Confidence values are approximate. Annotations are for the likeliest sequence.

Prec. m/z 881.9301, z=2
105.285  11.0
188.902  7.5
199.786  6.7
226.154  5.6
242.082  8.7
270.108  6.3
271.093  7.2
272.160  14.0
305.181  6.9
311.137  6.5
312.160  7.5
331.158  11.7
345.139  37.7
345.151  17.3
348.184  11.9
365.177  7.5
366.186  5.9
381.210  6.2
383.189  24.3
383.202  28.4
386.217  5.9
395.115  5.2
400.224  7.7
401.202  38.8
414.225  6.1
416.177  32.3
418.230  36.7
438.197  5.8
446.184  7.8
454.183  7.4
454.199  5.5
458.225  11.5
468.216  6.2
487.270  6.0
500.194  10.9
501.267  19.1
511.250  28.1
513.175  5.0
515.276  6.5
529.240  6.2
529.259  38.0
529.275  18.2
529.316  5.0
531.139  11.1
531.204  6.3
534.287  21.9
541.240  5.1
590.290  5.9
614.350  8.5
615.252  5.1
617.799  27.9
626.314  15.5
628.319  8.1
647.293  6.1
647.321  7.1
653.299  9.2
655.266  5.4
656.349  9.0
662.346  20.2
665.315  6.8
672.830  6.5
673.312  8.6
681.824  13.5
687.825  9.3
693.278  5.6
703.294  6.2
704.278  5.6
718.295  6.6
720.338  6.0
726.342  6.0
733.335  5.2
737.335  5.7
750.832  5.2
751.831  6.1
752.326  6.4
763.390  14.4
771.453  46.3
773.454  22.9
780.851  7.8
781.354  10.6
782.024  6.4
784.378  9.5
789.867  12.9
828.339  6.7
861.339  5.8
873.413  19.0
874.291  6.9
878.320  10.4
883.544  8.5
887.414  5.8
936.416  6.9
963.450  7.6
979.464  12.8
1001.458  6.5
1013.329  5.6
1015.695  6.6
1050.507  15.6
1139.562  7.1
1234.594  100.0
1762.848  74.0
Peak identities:
* 348.184 = y3+ +SNK
* 534.287 = y5+ +SV
* 662.346 = y6+ +Q
* 763.390 = y7+ +T
* 979.464 = y9+ +SE
* 1050.507 = y10+ +A
* 1234.594 = y12+ +PS
* 617.799 = y12++
* 681.824 = y13++ +Q
* 789.867 = y15++ +SE
* 272.160 = b3+ +ALS
* 401.202 = b4+ +E
* 529.259 = b5+ +Q
* 626.314 = b6+ +P
* 784.378 = b8+ +SA
* 331.158 = y3-NH3+
* 672.830 = y13-H2O++
* 673.312 = y13-NH3++
* 737.335 = y14-H2O++
* 780.851 = y15-H2O++
* 781.354 = y15-NH3++
* 383.189 = b4-H2O+
* 511.250 = b5-H2O+
* 501.267 = a5+
* 873.413 = prec-NH3++
* 1762.848 = prec+
* 345.139 = internal SEQ
* 446.184 = internal SETQ
* 458.225 = internal LSEQ
Match: ALSEQPSASETQSVSNK
P(correct): 0.99
Alternative assignments: -
Chemical formula: C71H119N21O31 | Mass error: +4.3 ppm | Matched intensity: 50% | Cleavages seen: 11 of 16 | Source protein: Phospholipid:diacylglycerol acyltransferase (plh1, O94680) | Species: Schizosaccharomyces pombe | Precursor neutral mass: 1761.846 Da | Residues the ladder does not order: A1-L2, S9-E10, S13-V14, S15-K17

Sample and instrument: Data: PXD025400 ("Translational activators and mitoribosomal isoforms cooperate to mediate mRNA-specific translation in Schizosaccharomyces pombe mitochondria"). The origin of the sample is Schizosaccharomyces pombe 927. Anti-cMyc immunoprecipitation from mitochondria (Mg2+), short SDS-PAGE migration, Coomassie staining, in-gel trypsin digestion; nanoElute C18 Aurora column 100 min gradient, timsTOF Pro PASEF DDA, m/z 100-1700. Sample details: material: mitochondria; extract: anti-cMyc immunoprecipitate. Digest: trypsin. Acquisition instrument: timsTOF Pro.